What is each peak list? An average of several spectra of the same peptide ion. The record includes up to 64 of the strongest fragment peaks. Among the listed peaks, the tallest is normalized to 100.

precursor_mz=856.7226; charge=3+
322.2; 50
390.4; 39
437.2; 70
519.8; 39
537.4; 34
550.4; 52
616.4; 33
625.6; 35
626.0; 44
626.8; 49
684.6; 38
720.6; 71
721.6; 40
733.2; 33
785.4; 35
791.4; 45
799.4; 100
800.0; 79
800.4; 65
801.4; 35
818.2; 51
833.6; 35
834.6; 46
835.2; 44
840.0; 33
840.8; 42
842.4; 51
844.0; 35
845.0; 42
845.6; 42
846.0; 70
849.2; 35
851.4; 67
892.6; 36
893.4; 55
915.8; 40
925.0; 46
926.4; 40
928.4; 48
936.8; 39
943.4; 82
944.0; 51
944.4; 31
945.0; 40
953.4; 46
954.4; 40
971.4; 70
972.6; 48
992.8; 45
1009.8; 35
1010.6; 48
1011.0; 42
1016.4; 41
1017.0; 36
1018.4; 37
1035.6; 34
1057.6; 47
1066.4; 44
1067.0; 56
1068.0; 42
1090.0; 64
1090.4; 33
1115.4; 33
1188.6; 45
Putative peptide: NFQFFTGESM[+15.9949]NPDGM[+15.9949]IGLLDFR
How sure: confident
Chemical formula: C114H166N28O36S2
From protein: Translationally-controlled tumor protein homolog (tpt1, Q9DGK4)
Species: Danio rerio
Assigned peaks:
322.2; 50 (y2)
390.4; 39 (?)
437.2; 70 (y3)
519.8; 39 (?)
537.4; 34 (?)
550.4; 52 (y4)
616.4; 33 (?)
625.6; 35 (y11^2)
626.0; 44 (?)
626.8; 49 (?)
684.6; 38 (?)
720.6; 71 (?)
721.6; 40 (?)
733.2; 33 (?)
785.4; 35 (b6)
791.4; 45 (?)
799.4; 100 (y14^2)
800.0; 79 (?)
800.4; 65 (?)
801.4; 35 (?)
818.2; 51 (?)
833.6; 35 (y7)
834.6; 46 (?)
835.2; 44 (?)
840.0; 33 (?)
840.8; 42 (?)
842.4; 51 (b7)
844.0; 35 (?)
845.0; 42 (?)
845.6; 42 (?)
846.0; 70 (?)
849.2; 35 (?)
851.4; 67 (?)
892.6; 36 (y16^2)
893.4; 55 (?)
915.8; 40 (?)
925.0; 46 (b16^2)
926.4; 40 (?)
928.4; 48 (?)
936.8; 39 (?)
943.4; 82 (?)
944.0; 51 (?)
944.4; 31 (?)
945.0; 40 (?)
953.4; 46 (b17^2 or b8-H2O)
954.4; 40 (?)
971.4; 70 (b8)
972.6; 48 (b8 iso1)
992.8; 45 (?)
1009.8; 35 (?)
1010.6; 48 (?)
1011.0; 42 (?)
1016.4; 41 (y18^2)
1017.0; 36 (?)
1018.4; 37 (?)
1035.6; 34 (?)
1057.6; 47 (?)
1066.4; 44 (b19^2)
1067.0; 56 (?)
1068.0; 42 (?)
1090.0; 64 (y19^2)
1090.4; 33 (?)
1115.4; 33 (?)
1188.6; 45 (?)

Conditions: The sample originates from Danio rerio. Spectra were acquired by CID fragmentation. Fragment m/z values are accurate only to about 0.5.